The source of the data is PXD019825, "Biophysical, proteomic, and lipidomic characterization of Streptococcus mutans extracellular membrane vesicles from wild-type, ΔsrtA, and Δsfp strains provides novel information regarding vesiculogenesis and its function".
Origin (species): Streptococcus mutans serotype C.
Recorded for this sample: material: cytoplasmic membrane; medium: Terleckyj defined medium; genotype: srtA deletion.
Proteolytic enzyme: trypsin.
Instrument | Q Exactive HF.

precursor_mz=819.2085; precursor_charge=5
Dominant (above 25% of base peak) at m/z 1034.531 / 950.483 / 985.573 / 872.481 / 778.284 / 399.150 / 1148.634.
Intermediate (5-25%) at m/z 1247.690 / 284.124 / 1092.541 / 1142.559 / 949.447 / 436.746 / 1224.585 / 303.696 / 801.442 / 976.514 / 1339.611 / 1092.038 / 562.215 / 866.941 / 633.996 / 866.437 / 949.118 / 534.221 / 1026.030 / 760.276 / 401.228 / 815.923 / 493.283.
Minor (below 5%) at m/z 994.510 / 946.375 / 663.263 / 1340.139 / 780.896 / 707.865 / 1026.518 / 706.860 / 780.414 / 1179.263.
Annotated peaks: 976.514 [y8], 706.860 [y12^2], 780.414 [y13^2 +F], 815.923 [y14^2 +A], 866.437 [y15^2 +T], 950.483 [y17^2 +PA], 633.996 [y17^3], 1034.531 [y19^2 +PA], 1092.038 [y20^2 +D], 1142.559 [y21^2 +T], 949.118 [y26^3], 801.442 [b8], 401.228 [b8^2], 872.481 [b9 +A], 436.746 [b9^2], 985.573 [b10 +I], 493.283 [b10^2], 1148.634 [b11 +Y], 1247.690 [b12 +V], 1026.030 [y19-NH3^2], 284.124 [internal-PAD], 399.150 [internal-PADD], 562.215 [internal-PADDY], 663.263 [internal-PADDYT], 866.941 [y15^2+i], 949.447 [y26^3+i], 1092.541 [y20^2+i]
Call: KGSVTSIQAIYVPADDYTDPAPATAFAHLDSTTNLERR
Estimated confidence: probable, 90%
Modifications: none | Calculated mass: 4091.0236 Da | Intensity explained: 81% | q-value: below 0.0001 | Species: Streptococcus mutans | Measured neutral mass: 4091.006 Da | Order not shown by the fragments: K1-Q8, P13-Y17, P20-A21, P22-A23, A27-D30, S31-R38